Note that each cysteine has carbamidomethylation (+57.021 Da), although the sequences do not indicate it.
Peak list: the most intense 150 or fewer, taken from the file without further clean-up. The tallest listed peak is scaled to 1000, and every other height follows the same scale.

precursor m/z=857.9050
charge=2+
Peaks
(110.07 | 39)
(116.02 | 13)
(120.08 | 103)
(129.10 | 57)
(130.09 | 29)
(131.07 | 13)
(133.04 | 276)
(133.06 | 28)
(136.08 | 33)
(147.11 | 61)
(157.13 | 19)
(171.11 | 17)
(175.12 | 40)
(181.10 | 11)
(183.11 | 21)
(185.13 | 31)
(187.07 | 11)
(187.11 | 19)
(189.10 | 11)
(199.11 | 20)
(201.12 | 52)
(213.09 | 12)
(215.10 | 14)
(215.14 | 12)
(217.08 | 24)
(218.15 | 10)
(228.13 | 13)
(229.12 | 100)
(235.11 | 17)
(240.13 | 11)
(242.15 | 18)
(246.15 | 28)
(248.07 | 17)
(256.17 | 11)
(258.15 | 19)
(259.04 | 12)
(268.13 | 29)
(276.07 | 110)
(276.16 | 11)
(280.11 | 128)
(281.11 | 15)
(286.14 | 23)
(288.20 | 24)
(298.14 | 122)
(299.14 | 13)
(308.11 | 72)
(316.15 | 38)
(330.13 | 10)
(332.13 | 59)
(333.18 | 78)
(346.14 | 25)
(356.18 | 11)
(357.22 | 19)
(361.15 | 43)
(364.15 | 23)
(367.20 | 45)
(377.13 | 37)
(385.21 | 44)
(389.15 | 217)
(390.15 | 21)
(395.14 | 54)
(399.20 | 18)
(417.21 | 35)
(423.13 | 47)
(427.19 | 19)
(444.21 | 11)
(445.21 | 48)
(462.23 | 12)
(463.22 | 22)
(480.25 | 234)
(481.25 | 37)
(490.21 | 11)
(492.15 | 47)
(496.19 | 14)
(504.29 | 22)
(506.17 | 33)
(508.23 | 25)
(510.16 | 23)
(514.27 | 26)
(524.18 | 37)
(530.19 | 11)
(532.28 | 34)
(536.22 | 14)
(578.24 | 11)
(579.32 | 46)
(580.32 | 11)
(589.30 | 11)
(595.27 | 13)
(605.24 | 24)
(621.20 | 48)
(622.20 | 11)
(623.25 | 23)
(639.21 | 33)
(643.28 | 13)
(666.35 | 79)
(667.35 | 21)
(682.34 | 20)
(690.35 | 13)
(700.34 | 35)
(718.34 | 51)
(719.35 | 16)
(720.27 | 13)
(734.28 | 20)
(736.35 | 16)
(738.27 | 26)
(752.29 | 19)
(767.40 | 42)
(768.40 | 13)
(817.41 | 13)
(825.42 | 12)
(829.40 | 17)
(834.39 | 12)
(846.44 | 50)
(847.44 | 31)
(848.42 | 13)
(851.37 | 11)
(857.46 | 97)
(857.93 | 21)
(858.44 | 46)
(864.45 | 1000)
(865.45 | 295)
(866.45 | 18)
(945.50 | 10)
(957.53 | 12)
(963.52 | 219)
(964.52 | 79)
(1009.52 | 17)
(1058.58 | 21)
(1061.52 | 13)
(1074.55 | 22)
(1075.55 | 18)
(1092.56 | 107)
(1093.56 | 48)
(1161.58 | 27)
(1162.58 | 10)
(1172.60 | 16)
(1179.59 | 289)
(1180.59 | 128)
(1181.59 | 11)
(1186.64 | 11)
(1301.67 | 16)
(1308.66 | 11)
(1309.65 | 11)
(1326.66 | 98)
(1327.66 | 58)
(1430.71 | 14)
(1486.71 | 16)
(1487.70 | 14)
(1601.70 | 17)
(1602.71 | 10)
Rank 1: IDCFSEVPTSVFGEK
Estimated probability: 99%
PTMs: only the fixed ones | Elemental formula: C76H115N17O26S | Error: +2.0 ppm | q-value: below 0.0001 | Source protein: Nucleolar protein 56 (NOP56, O00567) | Position in protein: 382-396
Peak annotations: 120.08 F immonium | 129.10 y1-H2O | 130.09 y1-NH3 | 133.04 C(cam) immonium | 147.11 y1 | 171.11 int. PT-CO | 181.10 int. PT-H2O | 187.07 int. GE | 187.11 int. SV | 199.11 int. PT | 201.12 a2 | 217.08 int. SE | 229.12 b2 | 235.11 int. FS | 248.07 int. DC-CO | 258.15 y2-H2O | 268.13 int. PTS-H2O | 276.07 int. DC | 276.16 y2 | 280.11 int. CF-CO | 281.11 int. CF-CO isotope | 286.14 int. PTS | 308.11 int. CF | 316.15 y3-NH3 | 333.18 y3 | 361.15 a3 | 364.15 int. FSE | 377.13 int. CFS-H2O | 389.15 b3 | 390.15 b3 isotope | 395.14 int. CFS | 423.13 int. DCF | 462.23 y4-H2O | 463.22 y4-NH3 | 480.25 y4 | 481.25 y4 isotope | 508.23 a4 | 510.16 int. DCFS | 524.18 int. CFSE | 532.28 int. PTSVF | 536.22 b4 | 579.32 y5 | 580.32 y5 isotope | 589.30 int. PTSVFG | 605.24 b5-H2O | 623.25 b5 | 666.35 y6 | 667.35 y6 isotope | 734.28 b6-H2O | 767.40 y7 | 768.40 y7 isotope | 846.44 y8-H2O | 847.44 y8-H2O isotope | 864.45 y8 | 865.45 y8 isotope | 866.45 y8 2nd isotope | 945.50 y9-H2O | 963.52 y9 | 964.52 y9 isotope | 1074.55 y10-H2O | 1075.55 y10-H2O isotope | 1092.56 y10 | 1093.56 y10 isotope | 1161.58 y11-H2O | 1162.58 y11-H2O isotope | 1179.59 y11 | 1180.59 y11 isotope | 1181.59 y11 2nd isotope | 1308.66 y12-H2O | 1309.65 y12-H2O isotope | 1326.66 y12 | 1327.66 y12 isotope

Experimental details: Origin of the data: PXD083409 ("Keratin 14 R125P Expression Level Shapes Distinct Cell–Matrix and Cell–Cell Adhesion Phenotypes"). The sample comes from Homo sapiens. The study asks how the expression level of the dominant keratin 14 R125P mutation, which causes epidermolysis bullosa simplex, reshapes the adhesome and matrisome. Integrin adhesion complexes were isolated from isogenic human keratinocyte lines expressing defined ratios of wild-type and mutant K14 and quantified by label-free spectral-count proteomics. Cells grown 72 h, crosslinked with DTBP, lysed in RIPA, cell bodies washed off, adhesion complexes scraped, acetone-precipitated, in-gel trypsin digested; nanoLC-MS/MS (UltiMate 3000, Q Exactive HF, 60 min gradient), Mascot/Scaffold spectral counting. The sample: material: integrin adhesion complexes from keratinocytes; time: 72 h culture; extract: DTBP-crosslinked integrin adhesion complex isolation, in-gel trypsin digestion. Digestion: trypsin. The peptides were measured on Q Exactive HF.